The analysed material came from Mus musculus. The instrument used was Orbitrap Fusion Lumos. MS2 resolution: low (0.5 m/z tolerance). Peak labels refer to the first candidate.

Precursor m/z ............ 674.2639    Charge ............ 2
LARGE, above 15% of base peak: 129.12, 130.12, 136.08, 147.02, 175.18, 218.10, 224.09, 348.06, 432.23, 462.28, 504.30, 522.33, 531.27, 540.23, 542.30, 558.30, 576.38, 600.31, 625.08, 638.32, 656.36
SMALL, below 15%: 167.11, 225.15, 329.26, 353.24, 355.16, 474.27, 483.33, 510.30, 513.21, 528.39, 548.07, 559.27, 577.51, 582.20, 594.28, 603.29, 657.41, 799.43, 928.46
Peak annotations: 129.12 is y1-H2O, 147.02 is y1, 167.11 is b2-H3PO4, 218.10 is y2, 224.09 is b3-H3PO4, 353.24 is b4-H3PO4, 504.30 is b5-H2O, 513.21 is y5-H2O, 522.33 is b5, 531.27 is y5, 600.31 is y6-H3PO4, 799.43 is y8-H3PO4, 928.46 is y9-H3PO4
Candidate sequences:
  S[Phospho]PGEAKS[Phospho]PSEAK 95%
Mods: phosphorylation on S1 and phosphorylation on S7 | Precursor error: -1.8 ppm | Cleavages seen: 4 of 11 | Neutral mass: 1346.513 Da